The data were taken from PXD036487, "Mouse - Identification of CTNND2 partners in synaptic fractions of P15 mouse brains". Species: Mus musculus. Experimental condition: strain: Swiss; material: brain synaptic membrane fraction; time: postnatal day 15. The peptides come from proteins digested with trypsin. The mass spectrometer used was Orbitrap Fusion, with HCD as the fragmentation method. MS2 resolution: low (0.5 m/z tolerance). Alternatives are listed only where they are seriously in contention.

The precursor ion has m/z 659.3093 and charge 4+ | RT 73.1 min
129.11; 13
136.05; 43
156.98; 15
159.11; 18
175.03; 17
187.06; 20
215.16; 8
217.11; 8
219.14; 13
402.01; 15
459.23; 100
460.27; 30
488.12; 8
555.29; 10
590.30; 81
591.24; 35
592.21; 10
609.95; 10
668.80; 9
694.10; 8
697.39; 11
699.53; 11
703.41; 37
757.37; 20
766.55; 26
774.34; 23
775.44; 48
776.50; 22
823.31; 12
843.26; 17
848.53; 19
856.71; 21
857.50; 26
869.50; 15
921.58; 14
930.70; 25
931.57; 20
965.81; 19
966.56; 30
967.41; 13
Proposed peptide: KETYDWYPN(+0.98)HNTYFALMGNLR 40%; alternatively KETYDWYPNHN(+0.98)TYFALMGNLR 35%; alternatively KETYDWYPNHNTYFALMGNLR selected as M+1 20%
Protein match: Small ribosomal subunit protein mS33 (Mrps33, Q9D2R8)
Location: 46-66
Precursor neutral mass: 2633.208 Da
Marked peaks for the first candidate: 175.03: y(1) | 459.23: y(4) | 590.30: y(5) | 703.41: y(6) | 774.34: y(7) | 921.58: y(8) | 823.31: b(6) | 775.44: b(12)²⁺ | 857.50: b(13)²⁺ | 930.70: b(14)²⁺ | 966.56: b(15)²⁺ | 156.98: y(1)-H2O | 757.37: y(7)-NH3 | 848.53: b(13)-H2O²⁺ | 136.05: Y immonium | 159.11: W immonium | 460.27: y(4) 13C | 591.24: y(5) 13C